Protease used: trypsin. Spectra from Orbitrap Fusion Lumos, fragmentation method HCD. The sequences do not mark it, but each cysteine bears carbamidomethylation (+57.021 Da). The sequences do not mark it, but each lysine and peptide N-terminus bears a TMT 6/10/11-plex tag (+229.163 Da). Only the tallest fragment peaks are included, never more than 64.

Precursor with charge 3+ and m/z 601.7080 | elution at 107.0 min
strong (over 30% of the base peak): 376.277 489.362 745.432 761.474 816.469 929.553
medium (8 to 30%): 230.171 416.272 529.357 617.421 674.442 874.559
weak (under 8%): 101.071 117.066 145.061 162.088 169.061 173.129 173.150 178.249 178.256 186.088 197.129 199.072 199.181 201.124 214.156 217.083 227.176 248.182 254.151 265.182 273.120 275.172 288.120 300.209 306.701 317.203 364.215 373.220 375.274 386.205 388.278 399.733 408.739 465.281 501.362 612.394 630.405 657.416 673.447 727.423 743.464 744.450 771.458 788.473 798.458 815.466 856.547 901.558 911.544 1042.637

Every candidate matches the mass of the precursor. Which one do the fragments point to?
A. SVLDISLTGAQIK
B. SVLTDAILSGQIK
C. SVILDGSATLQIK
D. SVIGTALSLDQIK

Which one? B, SVLTDAILSGQIK.

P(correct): 0.99
Annotated peaks:
* 101.071 = immonium Q
* 117.066 = SG-CO internal
* 145.061 = SG internal
* 173.129 = LS-CO internal
* 186.088 = GQ internal
* 199.072 = TD-H2O internal
* 199.181 = IL-CO internal
* 201.124 = LS internal
* 217.083 = TD internal
* 227.176 = IL internal
* 230.171 = intact tag
* 273.120 = SGQ internal
* 288.120 = TDA internal
* 317.203 = b1
* 376.277 = y1
* 386.205 = LSGQ internal
* 388.278 = a2
* 416.272 = b2
* 489.362 = y2
* 501.362 = a3
* 529.357 = b3
* 612.394 = b4-H2O
* 617.421 = y3
* 630.405 = b4
* 657.416 = y4-NH3
* 674.442 = y4
* 727.423 = b5-H2O
* 743.464 = y5-H2O
* 744.450 = y5-NH3
* 745.432 = b5
* 761.474 = y5
* 788.473 = a6
* 798.458 = b6-H2O
* 816.469 = b6
* 856.547 = y6-H2O
* 874.559 = y6
* 901.558 = a7
* 911.544 = b7-H2O
* 929.553 = b7
* 1042.637 = b8